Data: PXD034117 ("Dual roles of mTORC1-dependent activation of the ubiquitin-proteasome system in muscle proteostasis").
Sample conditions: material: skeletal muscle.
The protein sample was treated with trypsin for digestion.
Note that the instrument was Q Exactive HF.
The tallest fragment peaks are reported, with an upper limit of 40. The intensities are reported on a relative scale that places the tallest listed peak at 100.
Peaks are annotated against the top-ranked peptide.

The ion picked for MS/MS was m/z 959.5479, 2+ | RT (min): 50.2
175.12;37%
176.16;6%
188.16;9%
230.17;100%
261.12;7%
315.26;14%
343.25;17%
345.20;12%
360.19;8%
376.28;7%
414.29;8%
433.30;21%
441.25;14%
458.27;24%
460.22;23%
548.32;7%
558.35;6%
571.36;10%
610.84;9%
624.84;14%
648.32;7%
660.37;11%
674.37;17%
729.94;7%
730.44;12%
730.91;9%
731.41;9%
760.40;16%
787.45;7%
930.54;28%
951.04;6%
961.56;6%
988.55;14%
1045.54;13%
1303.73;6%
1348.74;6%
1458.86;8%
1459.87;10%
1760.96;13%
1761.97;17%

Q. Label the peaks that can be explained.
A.
ion	m/z
y1	175.12
y4	458.27
y5	571.36
y8	930.54
y11	1458.86
y11(2+)	729.94
y12(2+)	787.45
b1	345.20
b2	460.22
b5	988.55
b7(2+)	624.84
b8(2+)	674.37
b9(2+)	730.91
y4-17	441.25
parent-17(2+)	951.04
internal PY	261.12
internal PYV	360.19
cleaved tag	230.17
y11(2+) M+1	730.44
b9(2+) M+1	731.41
y11 M+1	1459.87

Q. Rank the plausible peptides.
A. (tmt)-DDNGK(tmt)PYVLPSVR
Probability correct: 99%

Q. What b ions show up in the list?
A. b1, b2, b5, b7, b8 and b9.

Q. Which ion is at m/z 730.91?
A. The peak at m/z 730.91 comes from b9(2+), that is, the first 9 residues (DDNGKPYVL), charge 2+.

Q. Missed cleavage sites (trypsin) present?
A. Missed cleavages: none.

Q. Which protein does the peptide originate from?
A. Aspartate aminotransferase, mitochondrial (Got2, P05202), residues 69 to 81.